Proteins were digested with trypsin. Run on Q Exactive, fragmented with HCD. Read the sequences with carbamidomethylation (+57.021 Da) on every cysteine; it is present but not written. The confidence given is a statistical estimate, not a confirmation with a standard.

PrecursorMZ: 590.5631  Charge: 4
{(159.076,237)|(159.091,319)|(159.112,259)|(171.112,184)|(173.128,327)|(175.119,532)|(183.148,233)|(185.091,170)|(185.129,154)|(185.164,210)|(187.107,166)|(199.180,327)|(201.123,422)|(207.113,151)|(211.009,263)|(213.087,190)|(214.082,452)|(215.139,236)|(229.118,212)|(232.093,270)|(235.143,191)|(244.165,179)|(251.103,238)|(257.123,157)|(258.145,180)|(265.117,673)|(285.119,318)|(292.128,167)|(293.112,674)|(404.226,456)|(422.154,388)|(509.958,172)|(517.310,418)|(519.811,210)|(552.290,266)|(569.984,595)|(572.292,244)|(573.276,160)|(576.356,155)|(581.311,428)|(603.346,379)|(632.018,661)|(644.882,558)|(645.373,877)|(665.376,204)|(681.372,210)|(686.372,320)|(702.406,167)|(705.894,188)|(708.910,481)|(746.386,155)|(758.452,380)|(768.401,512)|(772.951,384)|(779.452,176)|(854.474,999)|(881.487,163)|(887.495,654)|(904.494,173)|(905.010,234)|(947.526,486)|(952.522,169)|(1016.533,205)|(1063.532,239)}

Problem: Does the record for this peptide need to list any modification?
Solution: Modifications to report: none.

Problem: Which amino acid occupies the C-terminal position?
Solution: R, that is, arginine.

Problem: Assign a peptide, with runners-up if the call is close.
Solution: SGSAYSVYQQHLANRPVNVLR
Probability: 99%

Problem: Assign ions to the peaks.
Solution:
y1 175.119
b3-H2O 214.082
b3 232.093
b4-H2O 285.119
y9^2 519.811
y14^3 569.984
y10^2 576.356
y16^3 632.018
y11^2 644.882
y17^3 686.372
y12^2 708.910
y14^2 854.474
y16^2 947.526